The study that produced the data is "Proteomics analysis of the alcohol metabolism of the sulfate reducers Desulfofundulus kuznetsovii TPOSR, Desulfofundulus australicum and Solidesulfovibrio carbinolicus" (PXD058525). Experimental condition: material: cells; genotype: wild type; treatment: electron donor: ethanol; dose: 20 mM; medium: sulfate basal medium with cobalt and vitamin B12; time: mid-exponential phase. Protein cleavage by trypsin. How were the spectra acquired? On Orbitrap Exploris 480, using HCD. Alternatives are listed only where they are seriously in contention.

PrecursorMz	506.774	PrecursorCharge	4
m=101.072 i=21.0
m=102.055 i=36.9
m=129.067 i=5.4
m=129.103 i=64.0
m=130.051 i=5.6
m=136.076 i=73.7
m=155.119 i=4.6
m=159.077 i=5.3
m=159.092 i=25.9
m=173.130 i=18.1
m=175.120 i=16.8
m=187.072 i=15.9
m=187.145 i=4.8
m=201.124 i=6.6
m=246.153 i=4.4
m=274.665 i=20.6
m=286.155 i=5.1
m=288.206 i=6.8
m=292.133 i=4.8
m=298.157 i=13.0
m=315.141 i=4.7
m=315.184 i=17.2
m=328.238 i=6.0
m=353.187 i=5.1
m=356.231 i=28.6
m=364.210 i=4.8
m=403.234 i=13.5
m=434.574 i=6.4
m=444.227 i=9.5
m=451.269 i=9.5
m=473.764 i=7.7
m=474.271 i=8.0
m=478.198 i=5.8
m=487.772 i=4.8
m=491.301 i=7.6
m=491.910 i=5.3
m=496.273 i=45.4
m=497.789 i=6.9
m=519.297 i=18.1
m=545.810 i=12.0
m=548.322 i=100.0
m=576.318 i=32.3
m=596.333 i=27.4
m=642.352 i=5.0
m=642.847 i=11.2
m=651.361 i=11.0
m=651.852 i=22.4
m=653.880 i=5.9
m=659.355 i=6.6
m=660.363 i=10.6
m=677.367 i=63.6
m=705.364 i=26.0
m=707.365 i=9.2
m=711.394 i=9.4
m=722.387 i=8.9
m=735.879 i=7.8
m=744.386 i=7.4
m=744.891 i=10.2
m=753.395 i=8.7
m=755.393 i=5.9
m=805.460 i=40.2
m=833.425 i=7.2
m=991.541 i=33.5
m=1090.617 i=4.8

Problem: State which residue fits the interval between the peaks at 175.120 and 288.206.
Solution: Spacing 113.086 -> leucine or isoleucine (L/I), residue mass 113.084.

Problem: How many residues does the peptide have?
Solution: Peptide length = 17 residues.

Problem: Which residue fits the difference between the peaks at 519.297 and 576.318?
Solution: The two peaks differ by 57.021; this matches glycine (G), residue mass 57.021.

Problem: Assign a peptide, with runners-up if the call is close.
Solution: KVGAYGEQTVWKEPYLR
Confidence in the match: secure, 99%

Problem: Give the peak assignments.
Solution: y1 (175.120) | y2 (288.206) | y3 (451.269) | y4 (548.322) | y4^2 (274.665) | y5 (677.367) | y6 (805.460) | y6^2 (403.234) | y7 (991.541) | y7^2 (496.273) | y8 (1090.617) | y8^2 (545.810) | y8^3 (364.210) | y9^2 (596.333) | y10^2 (660.363) | y12^2 (753.395) | b4 (356.231) | b5 (519.297) | b6 (576.318) | b7 (705.364) | b7^2 (353.187) | b8 (833.425) | y5-H2O (659.355) | y10-H2O^2 (651.361) | y10-NH3^2 (651.852) | y12-H2O^2 (744.386) | y12-NH3^2 (744.891) | a4 (328.238) | a5 (491.301) | int GA (129.067) | int GE-CO (159.077) | int TV-CO (173.130) | int GE (187.072) | int TV (201.124) | int VW (286.155) | int GAY (292.133) | int WK (315.184) | int WKE (444.227) | int YGEQ (478.198) | Imm-Q (101.072) | Imm-E (102.055) | Imm-Y (136.076) | Imm-W (159.092)

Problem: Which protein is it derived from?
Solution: Class I SAM-dependent methyltransferase (C3Y92_20080, A0A4P6HRT5, Solidesulfovibrio carbinolicus), residues 101 to 117.

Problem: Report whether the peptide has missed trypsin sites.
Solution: 2, C-terminal to K1 and K12.

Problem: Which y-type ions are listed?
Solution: y1, y2, y3, y4, y5, y6, y7, y8, y9, y10 and y12.